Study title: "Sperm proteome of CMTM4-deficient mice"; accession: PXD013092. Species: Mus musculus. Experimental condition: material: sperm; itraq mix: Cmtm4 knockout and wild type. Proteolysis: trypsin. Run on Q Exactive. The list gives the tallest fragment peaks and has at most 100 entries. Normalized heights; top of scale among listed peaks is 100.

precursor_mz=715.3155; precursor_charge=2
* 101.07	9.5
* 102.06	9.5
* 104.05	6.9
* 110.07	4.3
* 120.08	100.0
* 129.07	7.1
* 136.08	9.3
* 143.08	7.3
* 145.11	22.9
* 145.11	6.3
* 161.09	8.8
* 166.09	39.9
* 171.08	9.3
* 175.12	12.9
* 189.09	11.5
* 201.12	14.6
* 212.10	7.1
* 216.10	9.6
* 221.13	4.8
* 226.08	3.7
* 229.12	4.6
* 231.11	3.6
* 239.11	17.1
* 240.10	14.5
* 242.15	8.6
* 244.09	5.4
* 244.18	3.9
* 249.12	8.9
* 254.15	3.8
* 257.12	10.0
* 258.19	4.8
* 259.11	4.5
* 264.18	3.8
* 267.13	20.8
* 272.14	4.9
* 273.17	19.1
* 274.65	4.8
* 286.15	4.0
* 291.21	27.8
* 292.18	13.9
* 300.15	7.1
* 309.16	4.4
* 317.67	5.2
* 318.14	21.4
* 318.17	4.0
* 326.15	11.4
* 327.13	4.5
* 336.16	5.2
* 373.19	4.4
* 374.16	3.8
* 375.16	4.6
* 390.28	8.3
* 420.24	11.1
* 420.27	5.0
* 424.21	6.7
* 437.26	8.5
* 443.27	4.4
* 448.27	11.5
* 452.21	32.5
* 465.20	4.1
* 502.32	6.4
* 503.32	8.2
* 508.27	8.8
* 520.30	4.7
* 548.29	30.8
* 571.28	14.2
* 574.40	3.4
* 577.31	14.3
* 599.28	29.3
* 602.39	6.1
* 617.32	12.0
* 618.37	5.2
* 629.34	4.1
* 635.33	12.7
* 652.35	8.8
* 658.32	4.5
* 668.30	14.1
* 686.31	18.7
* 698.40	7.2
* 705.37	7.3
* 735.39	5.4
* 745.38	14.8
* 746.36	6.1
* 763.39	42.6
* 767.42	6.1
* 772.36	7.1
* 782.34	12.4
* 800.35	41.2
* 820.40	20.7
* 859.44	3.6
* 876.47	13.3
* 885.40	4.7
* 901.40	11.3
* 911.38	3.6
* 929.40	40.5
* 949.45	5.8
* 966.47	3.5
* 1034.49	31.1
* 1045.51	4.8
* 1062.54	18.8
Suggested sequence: (itraq4)-FC(cam)FSNEFSTF
P(correct): 99%
Modified residues: an iTRAQ 4-plex tag on the N-terminus and carbamidomethylation on C2
Chemical formula: C64[13C]3H88N13[15N]O19S
Theoretical neutral mass: 1428.6142 Da
Matched intensity: 39%
Cleavages seen: 8 of 9
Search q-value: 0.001
Termini: one end was not made by the enzyme
Residues whose order the peaks leave open: F7-S8
Explained peaks: 120.08 imm. F, 800.35 b_5, 929.40 b_6, 166.09 y_1, 452.21 b_2, 599.28 b_3, 145.11 whole tag, 267.13 y_2, 686.31 b_4, 571.28 a_3, 668.30 b_4-H2O, 292.18 b_1, 782.34 b_5-H2O, 901.40 a_6, 102.06 imm. E, 249.12 y_2-H2O, 772.36 a_5, 424.21 a_2, 336.16 y_3-H2O, 658.32 a_4, 465.20 internal-EFST, 264.18 a_1, 911.38 b_6-H2O